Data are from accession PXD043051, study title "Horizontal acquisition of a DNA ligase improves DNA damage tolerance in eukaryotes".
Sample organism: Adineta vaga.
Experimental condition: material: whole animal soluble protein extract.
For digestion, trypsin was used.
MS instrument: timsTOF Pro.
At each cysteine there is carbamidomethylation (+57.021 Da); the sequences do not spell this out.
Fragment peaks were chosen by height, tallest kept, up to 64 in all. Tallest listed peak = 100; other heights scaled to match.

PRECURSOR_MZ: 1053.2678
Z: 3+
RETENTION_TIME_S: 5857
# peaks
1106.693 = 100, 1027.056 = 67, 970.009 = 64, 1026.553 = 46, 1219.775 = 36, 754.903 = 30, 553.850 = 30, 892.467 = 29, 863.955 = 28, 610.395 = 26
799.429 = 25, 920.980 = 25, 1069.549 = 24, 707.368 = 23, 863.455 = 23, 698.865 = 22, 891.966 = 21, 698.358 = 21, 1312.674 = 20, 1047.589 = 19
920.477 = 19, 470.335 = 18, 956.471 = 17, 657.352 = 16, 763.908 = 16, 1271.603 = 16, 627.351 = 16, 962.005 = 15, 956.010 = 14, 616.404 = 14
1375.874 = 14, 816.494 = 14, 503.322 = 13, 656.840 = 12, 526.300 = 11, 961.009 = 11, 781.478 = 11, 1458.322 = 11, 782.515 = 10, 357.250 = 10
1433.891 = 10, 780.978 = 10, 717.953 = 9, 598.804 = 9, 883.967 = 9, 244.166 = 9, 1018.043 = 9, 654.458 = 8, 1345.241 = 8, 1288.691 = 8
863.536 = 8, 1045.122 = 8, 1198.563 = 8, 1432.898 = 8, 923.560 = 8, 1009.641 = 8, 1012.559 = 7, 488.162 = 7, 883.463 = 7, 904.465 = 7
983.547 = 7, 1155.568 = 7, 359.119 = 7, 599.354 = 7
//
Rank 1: NDEELNKLLSGVTIAQGGVLPNIQAILLPK
Probability correct: 99%
Not ruled out: n/a
Mods: none; Formula: C141H241N37O44; Monoisotopic mass: 3156.7758 Da; Explained intensity: 82%; Cleavages seen: 19 of 29; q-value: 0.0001; Residues whose order the peaks leave open: N1-E3, L5-L8, S10-V12, N22-I23, A25-I26, P29-K30
Identified fragments: {"244.166": "y2", "357.250": "y3", "359.119": "b3", "470.335": "y4", "488.162": "b4", "553.850": "y10++", "610.395": "y11++", "654.458": "y6", "656.840": "b12++", "698.358": "b13-H2O++", "698.865": "b13-H2O++ isotope", "707.368": "b13++", "754.903": "b14-H2O++", "763.908": "b14++", "780.978": "y15++", "781.478": "y15++ isotope", "782.515": "y7", "799.429": "b15++", "816.494": "y16++", "863.455": "b16++", "863.955": "b16++ isotope", "883.463": "b17-NH3++", "883.967": "b17-NH3++ isotope", "891.966": "b17++", "892.467": "b17++ isotope", "920.477": "b18++", "920.980": "b18++ isotope", "923.560": "y18++", "956.471": "b8", "961.009": "b19-H2O++", "970.009": "b19++", "1009.641": "y9", "1018.043": "b20-NH3++", "1026.553": "b20++", "1027.056": "b20++ isotope", "1045.122": "y21++", "1047.589": "precursor-NH3+++", "1069.549": "b9", "1106.693": "y10", "1219.775": "y11", "1312.674": "b12", "1375.874": "y13", "1432.898": "y14", "1433.891": "y14 isotope"}